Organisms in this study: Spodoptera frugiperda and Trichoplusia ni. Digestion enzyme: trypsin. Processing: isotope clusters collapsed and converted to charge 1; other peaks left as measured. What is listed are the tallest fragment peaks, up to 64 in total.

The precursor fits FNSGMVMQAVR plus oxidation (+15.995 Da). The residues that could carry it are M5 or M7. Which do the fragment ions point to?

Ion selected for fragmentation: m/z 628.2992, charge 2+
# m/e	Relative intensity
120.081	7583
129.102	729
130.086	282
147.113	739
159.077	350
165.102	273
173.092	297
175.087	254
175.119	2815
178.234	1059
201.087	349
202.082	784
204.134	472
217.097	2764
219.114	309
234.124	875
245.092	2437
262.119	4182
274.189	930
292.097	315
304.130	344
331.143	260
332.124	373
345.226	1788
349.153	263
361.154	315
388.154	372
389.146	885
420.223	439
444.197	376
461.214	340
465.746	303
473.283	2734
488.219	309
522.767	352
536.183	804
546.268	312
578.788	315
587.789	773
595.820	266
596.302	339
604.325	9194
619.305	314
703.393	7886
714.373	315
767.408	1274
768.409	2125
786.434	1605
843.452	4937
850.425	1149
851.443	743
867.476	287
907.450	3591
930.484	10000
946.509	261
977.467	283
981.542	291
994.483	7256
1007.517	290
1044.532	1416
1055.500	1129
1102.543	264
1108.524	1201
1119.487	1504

Modification site M5, peptide FNSGM[Oxidation]VMQAVR. Evidence: y5 at 604.325 and y6 at 703.393. Fits M5. Does not fit M7.

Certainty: confident, 99%
Annotated peaks: 120.081 is F immonium | 175.119 is y1 | 202.082 is internal NS | 234.124 is a2 | 245.092 is b2-17 | 262.119 is b2 | 274.189 is y2 | 292.097 is internal SGM[Oxidation] | 331.143 is b3-18 | 332.124 is b3-17 | 345.226 is y3 | 349.153 is b3 | 389.146 is b4-17 | 473.283 is y4 | 536.183 is b5-17 | 596.302 is parent-64^2+ | 604.325 is y5 | 703.393 is y6 | 786.434 is y7-64 | 843.452 is y8-64 | 850.425 is y7 | 907.450 is y8 | 930.484 is y9-64 | 994.483 is y9 | 1044.532 is y10-64 | 1108.524 is y10